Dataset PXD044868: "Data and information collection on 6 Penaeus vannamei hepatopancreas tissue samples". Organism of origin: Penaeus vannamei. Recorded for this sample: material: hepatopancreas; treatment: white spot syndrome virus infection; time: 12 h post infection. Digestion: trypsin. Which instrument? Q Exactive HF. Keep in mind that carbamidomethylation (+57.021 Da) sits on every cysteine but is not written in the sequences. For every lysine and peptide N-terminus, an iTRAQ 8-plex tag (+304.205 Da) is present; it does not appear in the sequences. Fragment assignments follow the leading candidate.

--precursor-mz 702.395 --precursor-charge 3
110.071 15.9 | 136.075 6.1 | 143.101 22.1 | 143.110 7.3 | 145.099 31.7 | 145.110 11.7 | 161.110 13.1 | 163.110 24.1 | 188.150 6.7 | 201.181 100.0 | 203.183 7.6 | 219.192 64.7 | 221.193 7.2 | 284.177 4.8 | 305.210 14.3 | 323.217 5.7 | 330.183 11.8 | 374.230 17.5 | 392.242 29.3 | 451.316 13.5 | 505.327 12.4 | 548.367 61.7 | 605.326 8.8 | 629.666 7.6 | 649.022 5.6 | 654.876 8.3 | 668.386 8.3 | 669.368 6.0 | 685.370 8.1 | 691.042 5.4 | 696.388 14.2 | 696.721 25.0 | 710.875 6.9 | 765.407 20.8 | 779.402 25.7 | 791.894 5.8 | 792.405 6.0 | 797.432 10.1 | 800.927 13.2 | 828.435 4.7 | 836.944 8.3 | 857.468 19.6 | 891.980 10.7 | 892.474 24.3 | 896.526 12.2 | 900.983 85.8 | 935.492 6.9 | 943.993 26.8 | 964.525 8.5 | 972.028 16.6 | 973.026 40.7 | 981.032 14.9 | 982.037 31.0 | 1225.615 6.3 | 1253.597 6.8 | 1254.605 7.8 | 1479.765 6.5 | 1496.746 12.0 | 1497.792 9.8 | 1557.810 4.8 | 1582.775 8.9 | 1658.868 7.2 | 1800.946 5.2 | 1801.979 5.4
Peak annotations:
m/z 451.316: y1
m/z 548.367: y2
m/z 896.526: y5
m/z 654.876: y8^2+
m/z 800.927: y10^2+
m/z 857.468: y11^2+
m/z 392.242: b1
m/z 505.327: b2
m/z 668.386: b3
m/z 797.432: b4
m/z 605.326: b7^2+
m/z 710.875: b9^2+
m/z 1557.810: b10
m/z 779.402: b10^2+
m/z 792.405: y10-NH3^2+
m/z 696.388: precursor-H2O^3+
m/z 696.721: precursor-NH3^3+
m/z 110.071: immonium H
m/z 136.075: immonium Y
m/z 305.210: intact tag
Best candidate: SLYEQQRPNHPK
Reliability: very strong
Alternative assignments: none
Modified residues: only the fixed ones; Formula: C79[13C]14H149N27[15N]2O26; Calculated mass: 2104.1639 Da; Bonds covered: 8 of 11; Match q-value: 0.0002; Neutral mass: 2104.163 Da; Stretches of unproven order: Q5-R7, P8-N9